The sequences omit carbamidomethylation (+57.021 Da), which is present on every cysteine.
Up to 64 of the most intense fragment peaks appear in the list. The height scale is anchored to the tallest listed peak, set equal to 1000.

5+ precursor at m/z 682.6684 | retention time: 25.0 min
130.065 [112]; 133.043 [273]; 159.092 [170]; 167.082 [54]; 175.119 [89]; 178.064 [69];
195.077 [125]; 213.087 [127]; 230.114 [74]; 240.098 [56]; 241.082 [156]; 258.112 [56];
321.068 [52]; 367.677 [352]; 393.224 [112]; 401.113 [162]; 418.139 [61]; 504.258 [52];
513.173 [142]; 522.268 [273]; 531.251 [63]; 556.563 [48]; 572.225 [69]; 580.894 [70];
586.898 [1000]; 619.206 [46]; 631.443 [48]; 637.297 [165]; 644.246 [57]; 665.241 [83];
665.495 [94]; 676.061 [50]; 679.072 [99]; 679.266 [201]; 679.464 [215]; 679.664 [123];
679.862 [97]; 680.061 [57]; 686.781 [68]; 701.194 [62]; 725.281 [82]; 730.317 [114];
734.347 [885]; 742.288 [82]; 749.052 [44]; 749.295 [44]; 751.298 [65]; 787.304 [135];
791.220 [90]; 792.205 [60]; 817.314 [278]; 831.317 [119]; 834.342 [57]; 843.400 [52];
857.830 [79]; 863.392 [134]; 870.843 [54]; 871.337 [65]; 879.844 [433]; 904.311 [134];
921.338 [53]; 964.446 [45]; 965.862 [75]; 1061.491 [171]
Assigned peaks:
y1: 175.119
y3: 393.224
y4: 522.268
y5: 637.297
y6: 734.347
y6^2: 367.677
y7: 863.392
y8: 964.446
y9: 1061.491
y9^2: 531.251
y12^2: 751.298
y13^2: 831.317
y14^2: 879.844
y16^2: 965.862
b2: 258.112
b3: 418.139
y4-H2O: 504.258
y12-H2O^2: 742.288
y14-H2O^2: 870.843
y14-NH3^2: 871.337
b2-H2O: 240.098
b2-NH3: 241.082
b3-NH3: 401.113
b6-H2O: 791.220
b6-NH3: 792.205
b7-H2O: 904.311
b14-H2O^2: 817.314
a2: 230.114
p-H2O^5: 679.072
p-NH3^5: 679.266
internal DP: 213.087
internal CC: 321.068
C(cam) immonium: 133.043
W immonium: 159.092
p-NH3^5 isotope: 679.464
p-NH3^5 2nd isotope: 679.664
p-NH3^5 3rd isotope: 679.862
Possible peptides: {"QECCCALKGEGWGDPCELCPTEPDEAFR with a potassium ion in place of a proton (+37.956 Da); the site is not settled": "highly likely"}
Protein match: Fibrillin-1 (FBN1, P35555) | Neutral mass: 3408.306 Da

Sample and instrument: Taxonomy: Homo sapiens. Sample conditions: strain: HEK293T; material: recombinant protein purified from conditioned medium; genotype: wild type; protein: FBN1 C-terminal fragment. Digestion: trypsin. Acquisition details: instrument Q Exactive, fragmentation HCD.